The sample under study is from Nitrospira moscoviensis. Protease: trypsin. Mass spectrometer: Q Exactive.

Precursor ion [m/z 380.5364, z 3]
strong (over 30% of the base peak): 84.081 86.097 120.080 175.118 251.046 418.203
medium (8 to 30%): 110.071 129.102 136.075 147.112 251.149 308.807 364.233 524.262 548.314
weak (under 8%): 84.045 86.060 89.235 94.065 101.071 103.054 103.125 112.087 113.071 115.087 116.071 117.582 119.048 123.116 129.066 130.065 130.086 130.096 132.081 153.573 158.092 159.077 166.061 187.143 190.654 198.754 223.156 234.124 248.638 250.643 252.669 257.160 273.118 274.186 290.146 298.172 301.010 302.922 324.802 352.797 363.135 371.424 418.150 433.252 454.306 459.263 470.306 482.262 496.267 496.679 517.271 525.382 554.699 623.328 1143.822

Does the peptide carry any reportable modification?
Yes: carbamidomethylation on C4.

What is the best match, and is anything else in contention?
IHLC[+57.0215]VVGADR (almost certain, 99%)

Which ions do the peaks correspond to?
86.097 -> immonium L/I | 110.071 -> immonium H | 112.087 -> immonium R-NH3 | 158.092 -> y1-NH3 | 175.118 -> y1 | 223.156 -> a2 | 251.149 -> b2 | 273.118 -> y2-NH3 | 290.146 -> y2 | 364.233 -> b3 | 418.203 -> y4 | 496.267 -> a4 | 517.271 -> y5 | 524.262 -> b4 | 623.328 -> b5

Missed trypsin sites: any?
Zero missed sites.

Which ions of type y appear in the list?
y1, y2, y4 and y5.